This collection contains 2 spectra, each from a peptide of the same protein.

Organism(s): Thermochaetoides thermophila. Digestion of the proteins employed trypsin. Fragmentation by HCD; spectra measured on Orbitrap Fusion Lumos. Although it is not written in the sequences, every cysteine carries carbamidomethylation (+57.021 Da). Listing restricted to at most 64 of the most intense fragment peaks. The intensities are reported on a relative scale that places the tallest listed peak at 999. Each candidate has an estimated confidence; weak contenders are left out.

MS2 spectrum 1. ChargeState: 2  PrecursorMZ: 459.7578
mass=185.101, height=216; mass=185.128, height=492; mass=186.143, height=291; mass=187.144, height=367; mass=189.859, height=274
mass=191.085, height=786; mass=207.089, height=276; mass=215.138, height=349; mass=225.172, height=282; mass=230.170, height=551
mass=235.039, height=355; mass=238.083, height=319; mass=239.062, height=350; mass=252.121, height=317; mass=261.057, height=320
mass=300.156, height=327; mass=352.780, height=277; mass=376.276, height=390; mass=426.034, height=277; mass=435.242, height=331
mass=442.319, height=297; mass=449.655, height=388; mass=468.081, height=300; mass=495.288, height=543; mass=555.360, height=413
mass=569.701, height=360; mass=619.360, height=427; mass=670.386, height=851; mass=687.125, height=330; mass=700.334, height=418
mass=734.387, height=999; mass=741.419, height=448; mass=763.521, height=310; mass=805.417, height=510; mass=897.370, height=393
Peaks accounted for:
y3	435.242
y5	619.360
y6	734.387
y7	805.417
b2	185.128
b3	300.156
y5-64	555.360
y6-64	670.386
Suggested sequence: LADAIM[Oxidation]IR
Certainty: very strong

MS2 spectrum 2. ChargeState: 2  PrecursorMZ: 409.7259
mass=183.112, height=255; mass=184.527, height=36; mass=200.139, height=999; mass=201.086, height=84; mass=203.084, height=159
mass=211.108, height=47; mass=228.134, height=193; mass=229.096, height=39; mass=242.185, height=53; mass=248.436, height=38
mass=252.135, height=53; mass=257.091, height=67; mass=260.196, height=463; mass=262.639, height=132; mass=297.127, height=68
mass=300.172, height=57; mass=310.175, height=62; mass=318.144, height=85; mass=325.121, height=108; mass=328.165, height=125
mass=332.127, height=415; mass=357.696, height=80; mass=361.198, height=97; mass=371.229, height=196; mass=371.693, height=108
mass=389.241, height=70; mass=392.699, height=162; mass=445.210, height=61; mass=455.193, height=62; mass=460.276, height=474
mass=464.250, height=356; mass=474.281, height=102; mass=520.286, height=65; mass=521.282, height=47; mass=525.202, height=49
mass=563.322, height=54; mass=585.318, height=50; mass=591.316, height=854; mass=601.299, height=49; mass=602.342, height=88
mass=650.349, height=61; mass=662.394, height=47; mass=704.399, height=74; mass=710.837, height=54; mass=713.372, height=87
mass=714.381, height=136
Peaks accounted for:
y2	260.196
y3	389.241
y4	460.276
y5	591.316
y6	704.399
b2	228.134
y2-18	242.185
y3-18	371.229
b2-17	211.108
a2	200.139
int AE	201.086
int MA	203.084
int MAE	332.127
int LMAE	445.210
Suggested sequence: NLMAELK
Certainty: very strong

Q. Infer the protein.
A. Exocyst complex component EXO84 (CTHT_0034630, G0S6E5, Chaetomium thermophilum).

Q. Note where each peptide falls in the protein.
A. NLMAELK (205-211), LADAIMIR (361-368).

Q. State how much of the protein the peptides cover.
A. Sequence coverage is 2% (15 of 687 residues).